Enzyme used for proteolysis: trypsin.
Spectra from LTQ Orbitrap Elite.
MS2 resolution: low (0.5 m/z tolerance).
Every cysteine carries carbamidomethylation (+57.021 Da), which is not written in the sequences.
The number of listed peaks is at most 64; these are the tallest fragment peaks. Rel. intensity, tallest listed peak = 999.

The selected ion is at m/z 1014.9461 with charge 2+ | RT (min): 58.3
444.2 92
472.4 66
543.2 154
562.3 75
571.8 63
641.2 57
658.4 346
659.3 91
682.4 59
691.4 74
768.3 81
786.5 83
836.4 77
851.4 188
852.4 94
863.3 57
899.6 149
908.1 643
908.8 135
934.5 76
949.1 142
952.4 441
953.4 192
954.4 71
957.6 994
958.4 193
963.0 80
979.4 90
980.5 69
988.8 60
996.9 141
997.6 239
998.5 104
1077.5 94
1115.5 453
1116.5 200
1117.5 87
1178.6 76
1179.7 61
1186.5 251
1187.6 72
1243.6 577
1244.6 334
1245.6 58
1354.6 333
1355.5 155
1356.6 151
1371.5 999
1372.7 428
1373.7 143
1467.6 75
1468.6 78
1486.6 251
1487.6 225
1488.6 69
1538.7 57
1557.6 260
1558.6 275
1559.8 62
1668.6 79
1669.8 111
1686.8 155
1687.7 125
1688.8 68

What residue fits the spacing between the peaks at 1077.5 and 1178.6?
Measured gap 101.1 versus residue mass 101.0: a match to threonine (T).

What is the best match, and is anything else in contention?
DVKEADQGAYTCEAMNAR
Match confidence: confident, 99%

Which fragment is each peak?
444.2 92 a4
472.4 66 b4
543.2 154 b5
562.3 75 y5
571.8 63 ?
641.2 57 b6-NH3
658.4 346 b6
659.3 91 b6 isotope
682.4 59 ?
691.4 74 y6
768.3 81 b7-H2O
786.5 83 b7
836.4 77 ?
851.4 188 y7
852.4 94 y7 isotope
863.3 57 ?
899.6 149 ?
908.1 643 y16 2+
908.8 135 ?
934.5 76 y8-H2O
949.1 142 ?
952.4 441 y8
953.4 192 y8 isotope
954.4 71 ?
957.6 994 y17 2+
958.4 193 ?
963.0 80 ?
979.4 90 ?
980.5 69 ?
988.8 60 ?
996.9 141 ?
997.6 239 ?
998.5 104 ?
1077.5 94 b10
1115.5 453 y9
1116.5 200 y9 isotope
1117.5 87 ?
1178.6 76 b11
1179.7 61 b11 isotope
1186.5 251 y10
1187.6 72 y10 isotope
1243.6 577 y11
1244.6 334 y11 isotope
1245.6 58 ?
1354.6 333 y12-NH3
1355.5 155 y12-NH3 isotope
1356.6 151 ?
1371.5 999 y12
1372.7 428 y12 isotope
1373.7 143 ?
1467.6 75 b13
1468.6 78 y13-H2O
1486.6 251 y13
1487.6 225 y13 isotope
1488.6 69 ?
1538.7 57 b14
1557.6 260 y14
1558.6 275 y14 isotope
1559.8 62 ?
1668.6 79 y15-H2O
1669.8 111 b15
1686.8 155 y15
1687.7 125 y15 isotope
1688.8 68 ?

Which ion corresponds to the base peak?
m/z 1371.5 is due to y12, that is, the last 12 residues (QGAYTCEAMNAR), charge 1+.